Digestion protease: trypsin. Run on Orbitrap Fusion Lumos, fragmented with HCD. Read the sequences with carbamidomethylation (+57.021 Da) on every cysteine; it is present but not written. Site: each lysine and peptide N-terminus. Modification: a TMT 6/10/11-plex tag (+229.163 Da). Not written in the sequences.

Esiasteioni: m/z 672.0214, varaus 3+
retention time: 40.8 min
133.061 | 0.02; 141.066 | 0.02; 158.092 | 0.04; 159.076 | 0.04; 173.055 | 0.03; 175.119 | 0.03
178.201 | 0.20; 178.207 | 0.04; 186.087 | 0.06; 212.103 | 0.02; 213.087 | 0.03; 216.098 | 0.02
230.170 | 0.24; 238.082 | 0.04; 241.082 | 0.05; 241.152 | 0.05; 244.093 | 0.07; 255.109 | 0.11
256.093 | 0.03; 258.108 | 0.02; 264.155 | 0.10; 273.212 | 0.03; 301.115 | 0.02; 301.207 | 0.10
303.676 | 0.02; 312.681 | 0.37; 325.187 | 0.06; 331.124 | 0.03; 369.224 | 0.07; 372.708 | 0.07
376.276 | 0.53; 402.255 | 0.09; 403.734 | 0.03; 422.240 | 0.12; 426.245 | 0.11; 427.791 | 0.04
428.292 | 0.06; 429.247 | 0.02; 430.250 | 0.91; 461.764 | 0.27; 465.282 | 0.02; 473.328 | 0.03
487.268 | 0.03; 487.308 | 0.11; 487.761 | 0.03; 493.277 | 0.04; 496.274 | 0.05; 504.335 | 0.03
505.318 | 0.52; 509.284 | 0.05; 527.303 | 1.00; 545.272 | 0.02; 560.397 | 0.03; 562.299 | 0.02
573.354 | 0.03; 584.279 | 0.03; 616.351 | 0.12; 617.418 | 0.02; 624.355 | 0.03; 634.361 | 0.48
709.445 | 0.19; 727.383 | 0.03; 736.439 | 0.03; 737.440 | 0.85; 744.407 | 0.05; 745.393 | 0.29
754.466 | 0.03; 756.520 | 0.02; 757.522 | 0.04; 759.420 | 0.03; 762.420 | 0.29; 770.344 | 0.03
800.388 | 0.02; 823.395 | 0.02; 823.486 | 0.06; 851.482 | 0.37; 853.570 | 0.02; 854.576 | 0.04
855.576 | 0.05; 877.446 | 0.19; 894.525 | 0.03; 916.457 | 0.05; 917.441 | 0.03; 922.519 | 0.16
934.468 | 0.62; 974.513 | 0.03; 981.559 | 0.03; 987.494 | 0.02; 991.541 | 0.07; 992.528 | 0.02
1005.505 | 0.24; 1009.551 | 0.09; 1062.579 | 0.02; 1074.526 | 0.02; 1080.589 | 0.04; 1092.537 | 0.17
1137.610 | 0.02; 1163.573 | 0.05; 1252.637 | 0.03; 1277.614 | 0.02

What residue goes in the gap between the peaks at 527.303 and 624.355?
Observed 97.052, residue mass 97.053, matched to proline (P).

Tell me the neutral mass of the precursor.
2013.042 Da; that is (m/z − 1.00728) times 3.

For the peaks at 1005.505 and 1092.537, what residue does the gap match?
Gap 87.032: serine (S), residue mass 87.032.

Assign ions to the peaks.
[(376.276, "y1+"), (505.318, "y2+"), (634.361, "y3+"), (762.420, "y4+"), (877.446, "y5+"), (934.468, "y6+"), (1005.505, "y7+"), (1092.537, "y8+"), (1163.573, "y9+"), (1277.614, "y10+"), (301.207, "b1+"), (430.250, "b2+"), (527.303, "b3+"), (624.355, "b4+"), (737.440, "b5+"), (851.482, "b6+"), (922.519, "b7+"), (1009.551, "b8+"), (1080.589, "b9+"), (1137.610, "b10+"), (1252.637, "b11+"), (487.308, "y2-H2O+"), (616.351, "y3-H2O+"), (744.407, "y4-H2O+"), (745.393, "y4-NH3+"), (372.708, "y4-H2O++"), (916.457, "y6-H2O+"), (917.441, "y6-NH3+"), (987.494, "y7-H2O+"), (1074.526, "y8-H2O+"), (991.541, "b8-H2O+"), (992.528, "b8-NH3+"), (1062.579, "b9-H2O+"), (273.212, "a1+"), (402.255, "a2+"), (709.445, "a5+"), (823.486, "a6+"), (894.525, "a7+"), (981.559, "a8+"), (141.066, "internal-AS-H2O"), (158.092, "internal-NA-CO"), (159.076, "internal-AS"), (173.055, "internal-GD"), (186.087, "internal-NA"), (216.098, "internal-SAG"), (244.093, "internal-DQ"), (258.108, "internal-QE"), (301.115, "internal-GDQ"), (325.187, "internal-PLN"), (331.124, "internal-SAGD"), (422.240, "internal-PPLN"), (493.277, "internal-PPLNA"), (230.170, "cleaved tag")]

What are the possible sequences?
AEPPLNASAGDQEEK - very strong

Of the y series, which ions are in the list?
y1, y2, y3, y4, y5, y6, y7, y8, y9 and y10.

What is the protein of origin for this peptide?
Hypoxia up-regulated protein 1 (Hyou1, Q9JKR6), residues 926 to 940.

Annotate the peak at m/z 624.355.
Peak at m/z 624.355, assigned b4+: the first 4 residues (AEPP), charge 1+.

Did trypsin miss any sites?
No, none.